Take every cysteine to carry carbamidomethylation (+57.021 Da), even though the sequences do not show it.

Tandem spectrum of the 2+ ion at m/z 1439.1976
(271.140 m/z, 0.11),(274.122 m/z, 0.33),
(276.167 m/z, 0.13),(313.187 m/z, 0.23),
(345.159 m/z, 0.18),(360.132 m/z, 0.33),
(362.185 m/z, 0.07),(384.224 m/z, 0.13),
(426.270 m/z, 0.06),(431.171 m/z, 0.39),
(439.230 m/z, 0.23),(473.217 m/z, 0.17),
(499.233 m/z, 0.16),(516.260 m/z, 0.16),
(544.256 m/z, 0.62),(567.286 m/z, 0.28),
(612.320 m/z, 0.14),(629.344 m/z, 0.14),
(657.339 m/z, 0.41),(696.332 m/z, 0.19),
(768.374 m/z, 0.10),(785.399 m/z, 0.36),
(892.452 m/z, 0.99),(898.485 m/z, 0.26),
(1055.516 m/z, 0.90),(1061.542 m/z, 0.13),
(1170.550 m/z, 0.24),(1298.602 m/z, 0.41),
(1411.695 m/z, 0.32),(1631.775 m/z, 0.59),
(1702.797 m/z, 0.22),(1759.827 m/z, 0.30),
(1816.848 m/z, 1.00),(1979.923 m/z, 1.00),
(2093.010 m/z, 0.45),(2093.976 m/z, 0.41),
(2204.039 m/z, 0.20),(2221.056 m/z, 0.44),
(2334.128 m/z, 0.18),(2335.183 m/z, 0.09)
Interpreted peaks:
m/z 276.17: y2
m/z 439.23: y3
m/z 567.29: y4
m/z 696.33: y5
m/z 892.45: y7
m/z 1055.52: y8
m/z 1170.55: y9
m/z 1298.60: y10
m/z 1411.70: y11
m/z 1631.78: y13
m/z 1702.80: y14
m/z 1759.83: y15
m/z 1816.85: y16
m/z 1979.92: y17
m/z 2093.01: y18
m/z 2221.06: y19
m/z 2334.13: y20
m/z 274.12: b2
m/z 345.16: b3
m/z 473.22: b4
m/z 544.26: b5
m/z 657.34: b6
m/z 785.40: b7
m/z 898.49: b8
m/z 1061.54: b9
m/z 2204.04: y19-NH3
m/z 768.37: b7-NH3
m/z 516.26: a5
m/z 629.34: a6
m/z 271.14: AQA internal
m/z 313.19: QAI internal
m/z 360.13: CAQ internal
m/z 384.22: AQAI internal
m/z 426.27: AIQI internal
m/z 431.17: CAQA internal
Ranked matches:
* LCAQAIQIYGGAGYIQDYPVEQYTR	almost certain, 99%
Calculated mass: 2876.3803 Da | Matched intensity: 93% | Cleavages seen: 20 of 24 | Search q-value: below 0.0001 | Neutral mass: 2876.381 Da | Order not fixed by the main ion series: L1-C2, G13-Y14, P19-V20, T24-R25

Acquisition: The sample was sourced from Myxococcus xanthus DK 1622. Conditions of this sample: strain: DK1622 derivative. The sample was digested using trypsin. What were the spectra measured on? Q Exactive.